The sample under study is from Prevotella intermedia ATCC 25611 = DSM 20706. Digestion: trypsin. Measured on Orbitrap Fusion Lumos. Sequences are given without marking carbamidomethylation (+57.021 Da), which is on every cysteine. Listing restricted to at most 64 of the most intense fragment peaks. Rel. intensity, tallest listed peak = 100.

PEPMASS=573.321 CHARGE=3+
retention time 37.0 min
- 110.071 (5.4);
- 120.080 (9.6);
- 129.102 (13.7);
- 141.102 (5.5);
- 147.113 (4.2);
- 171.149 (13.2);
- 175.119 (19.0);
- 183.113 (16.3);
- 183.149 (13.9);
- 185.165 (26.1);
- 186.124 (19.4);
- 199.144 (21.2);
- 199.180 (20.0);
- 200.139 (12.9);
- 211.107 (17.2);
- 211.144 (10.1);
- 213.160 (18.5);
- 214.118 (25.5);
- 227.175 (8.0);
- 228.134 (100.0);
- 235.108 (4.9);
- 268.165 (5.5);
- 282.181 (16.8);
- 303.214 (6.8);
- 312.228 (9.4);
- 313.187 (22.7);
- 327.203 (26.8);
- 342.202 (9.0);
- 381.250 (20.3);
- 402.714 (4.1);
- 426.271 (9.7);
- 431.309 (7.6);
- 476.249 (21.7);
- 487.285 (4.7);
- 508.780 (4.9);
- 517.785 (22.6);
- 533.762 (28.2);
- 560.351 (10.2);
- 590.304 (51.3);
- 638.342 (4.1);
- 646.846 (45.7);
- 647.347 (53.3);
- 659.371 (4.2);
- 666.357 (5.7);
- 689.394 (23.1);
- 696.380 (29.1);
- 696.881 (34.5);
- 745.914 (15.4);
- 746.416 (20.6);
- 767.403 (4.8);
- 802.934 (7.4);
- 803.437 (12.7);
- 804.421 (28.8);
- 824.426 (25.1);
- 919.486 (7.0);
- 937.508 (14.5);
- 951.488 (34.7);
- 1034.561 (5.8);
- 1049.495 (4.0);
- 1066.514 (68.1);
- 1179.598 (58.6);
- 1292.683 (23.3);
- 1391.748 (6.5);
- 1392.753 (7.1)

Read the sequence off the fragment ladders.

Converting the precursor at m/z 573.321 (3+) to neutral mass gives 1716.941 Da.

y series from the C-terminal end, starting value H2O + H+ (19.018):
y1 175.119: +156.101 = R
y2 303.214: +128.095 = K
y3 431.309: +128.095 = K
y4 560.351: +129.042 = E
y5 689.394: +129.043 = E
y6 804.421: +115.027 = D
y7 951.488: +147.067 = F
y8 1066.514: +115.026 = D
y9 1179.598: +113.084 = L/I
y10 1292.683: +113.085 = L/I
y11 1391.748: +99.065 = V
Step from the final y ion to the whole peptide (MH+): 326.20 = an open gap

b-ion series, N-terminus onward, starting at 1.007 (a proton):
b2 228.134: +227.127 = a gap that fits A + R, or L/I + N, or Q + V (order open)
b3 327.203: +99.069 = V
b4 426.271: +99.068 = V

That gives (227.127 Da)VVLLDFDEEKKR; these steps do not settle the rest. Any L could be I.

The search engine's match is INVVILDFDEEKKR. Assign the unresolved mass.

The gap of 227.127 is IN, calculated 227.127.
Calculated mass 1716.941 Da; observed 1716.941 Da.

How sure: confident, 99%
Fragment assignments:
120.080	imm. F
171.149	internal VV-CO
175.119	y1
185.165	internal VI-CO
186.124	internal NV-CO
199.144	internal VV
199.180	internal IL-CO
200.139	a2
211.107	b2-NH3
213.160	internal VI
214.118	internal NV
227.175	internal IL
228.134	b2
303.214	y2
312.228	internal VVI
313.187	internal NVV
327.203	b3
342.202	internal ILD
402.714	y6++
426.271	b4
431.309	y3
476.249	y7++
533.762	y8++
560.351	y4
590.304	y9++
646.846	y10++
647.347	y10++ iso1
689.394	y5
696.380	y11++
696.881	y11++ iso1
745.914	y12++
746.416	y12++ iso1
802.934	y13++
803.437	y13++ iso1
804.421	y6
951.488	y7
1049.495	y8-NH3
1066.514	y8
1179.598	y9
1292.683	y10
1391.748	y11
1392.753	y11 iso1